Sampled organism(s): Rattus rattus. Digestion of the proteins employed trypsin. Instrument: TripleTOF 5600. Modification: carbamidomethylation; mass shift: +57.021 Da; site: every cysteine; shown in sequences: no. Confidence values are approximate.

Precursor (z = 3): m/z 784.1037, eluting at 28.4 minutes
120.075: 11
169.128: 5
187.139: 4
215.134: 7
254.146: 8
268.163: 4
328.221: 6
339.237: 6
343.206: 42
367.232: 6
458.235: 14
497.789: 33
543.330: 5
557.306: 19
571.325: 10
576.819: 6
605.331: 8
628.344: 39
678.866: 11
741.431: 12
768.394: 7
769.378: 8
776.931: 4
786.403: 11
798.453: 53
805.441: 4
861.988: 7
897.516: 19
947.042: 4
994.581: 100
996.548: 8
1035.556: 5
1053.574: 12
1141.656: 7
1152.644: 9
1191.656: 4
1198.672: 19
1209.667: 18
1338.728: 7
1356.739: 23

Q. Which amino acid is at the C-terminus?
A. The residue is arginine (R).

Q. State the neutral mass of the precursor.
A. Multiplying (m/z − 1.00728) by 3 gives a neutral mass of 2349.289 Da.

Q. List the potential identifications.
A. {"TLIANDGTPLGVGFPVGIAVDPAR": "99%"}

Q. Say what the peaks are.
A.
343.206  y3
458.235  y4
557.306  y5
628.344  y6
741.431  y7
798.453  y8
897.516  y9
994.581  y10
497.789  y10 2+
1141.656  y11
571.325  y11 2+
1198.672  y12
861.988  y18 2+
328.221  b3
786.403  b8
996.548  b10
1053.574  b11
1152.644  b12
1209.667  b13
1356.739  b14
768.394  b8-H2O
769.378  b8-NH3
1035.556  b11-H2O
1191.656  b13-H2O
1338.728  b14-H2O